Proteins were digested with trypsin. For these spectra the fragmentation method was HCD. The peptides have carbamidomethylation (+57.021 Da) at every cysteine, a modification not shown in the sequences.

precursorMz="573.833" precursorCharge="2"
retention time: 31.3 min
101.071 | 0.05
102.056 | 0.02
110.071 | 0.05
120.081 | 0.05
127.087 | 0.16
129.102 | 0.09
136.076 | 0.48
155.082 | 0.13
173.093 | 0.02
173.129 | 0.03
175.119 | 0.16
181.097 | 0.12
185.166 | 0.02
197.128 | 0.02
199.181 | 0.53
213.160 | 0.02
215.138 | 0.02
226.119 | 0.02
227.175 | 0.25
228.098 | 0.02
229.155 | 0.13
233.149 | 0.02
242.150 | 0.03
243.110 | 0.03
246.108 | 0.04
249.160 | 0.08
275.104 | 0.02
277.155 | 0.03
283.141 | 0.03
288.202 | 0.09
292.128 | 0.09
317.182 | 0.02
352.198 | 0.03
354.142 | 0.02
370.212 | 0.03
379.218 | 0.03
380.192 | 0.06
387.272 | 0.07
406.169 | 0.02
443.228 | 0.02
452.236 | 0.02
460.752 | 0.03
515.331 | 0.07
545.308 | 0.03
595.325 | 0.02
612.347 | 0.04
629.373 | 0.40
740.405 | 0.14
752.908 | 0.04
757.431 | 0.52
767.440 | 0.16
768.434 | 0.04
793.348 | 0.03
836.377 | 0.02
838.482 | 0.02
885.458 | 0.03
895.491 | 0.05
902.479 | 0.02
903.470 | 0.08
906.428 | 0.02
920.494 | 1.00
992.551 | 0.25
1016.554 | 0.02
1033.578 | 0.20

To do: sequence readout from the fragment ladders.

The 2+ precursor ion, m/z 573.833, has neutral mass 1145.651 Da.

The y-ion series, read from the C-terminus, with a start of 19.018 (water plus a proton):
y1 175.119: +156.101 = R
y2 288.202: +113.083 = L/I
y3 387.272: +99.070 = V
y4 515.331: +128.059 = Q
y5 629.373: +114.042 = N
y6 757.431: +128.058 = Q
y7 920.494: +163.063 = Y
y8 1033.578: +113.084 = L/I
MH+ - last y ion: 113.08 = L/I

Match = LLYQNQVLR, mass (calc.) = 1145.656 Da. Note that the steps do not separate L from I.

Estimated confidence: high, 99%
Fragment ions:
* 101.07 = immonium Q
* 136.08 = immonium Y
* 175.12 = y(1)
* 185.17 = VL-CO internal
* 199.18 = a(2)
* 213.16 = VL internal
* 227.18 = b(2)
* 243.11 = QN internal
* 249.16 = LY-CO internal
* 277.16 = LY internal
* 288.20 = y(2)
* 292.13 = YQ internal
* 379.22 = y(6)^2
* 387.27 = y(3)
* 406.17 = YQN internal
* 452.24 = y(7)-NH3^2
* 460.75 = y(7)^2
* 515.33 = y(4)
* 612.35 = y(5)-NH3
* 629.37 = y(5)
* 740.41 = y(6)-NH3
* 757.43 = y(6)
* 903.47 = y(7)-NH3
* 920.49 = y(7)
* 1016.55 = y(8)-NH3
* 1033.58 = y(8)